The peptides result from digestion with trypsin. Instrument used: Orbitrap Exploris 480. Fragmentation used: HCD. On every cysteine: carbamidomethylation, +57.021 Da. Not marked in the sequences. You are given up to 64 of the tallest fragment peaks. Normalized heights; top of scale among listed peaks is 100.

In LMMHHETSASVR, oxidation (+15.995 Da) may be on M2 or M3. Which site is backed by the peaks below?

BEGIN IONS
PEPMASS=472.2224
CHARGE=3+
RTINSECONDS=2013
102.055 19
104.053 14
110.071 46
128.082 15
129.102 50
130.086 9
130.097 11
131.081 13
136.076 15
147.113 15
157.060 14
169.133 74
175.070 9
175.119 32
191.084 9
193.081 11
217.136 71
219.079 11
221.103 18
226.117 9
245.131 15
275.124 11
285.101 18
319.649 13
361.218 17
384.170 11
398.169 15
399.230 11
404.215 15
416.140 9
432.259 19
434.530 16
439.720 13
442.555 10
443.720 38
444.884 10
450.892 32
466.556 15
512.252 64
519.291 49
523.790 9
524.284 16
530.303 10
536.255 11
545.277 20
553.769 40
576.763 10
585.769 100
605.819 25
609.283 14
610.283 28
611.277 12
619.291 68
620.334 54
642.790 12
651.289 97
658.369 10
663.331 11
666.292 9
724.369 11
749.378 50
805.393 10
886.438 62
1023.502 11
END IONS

M3 is the modified position, so the peptide reads LMM[Oxidation]HHETSASVR. M3 fits b2 at 245.131 and y10^2 at 585.769; the alternative, M2, fails to.

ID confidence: 99%
Peak identities:
175.119: y1
361.218: y3
432.259: y4
519.291: y5
620.334: y6
749.378: y7
886.438: y8
443.720: y8^2
1023.502: y9
512.252: y9^2
585.769: y10^2
651.289: y11^2
434.530: y11^3
245.131: b2
666.292: b5
398.169: b6^2
553.769: y10-CH4SO^2
576.763: y10-H2O^2
619.291: y11-CH4SO^2
217.136: a2
450.892: precursor-CH4SO^3
466.556: precursor-NH3^3
275.124: int(HH)
285.101: int(M[Oxidation]H)
416.140: int(MM[Oxidation]H)
102.055: imm. E
104.053: imm. M
110.071: imm. H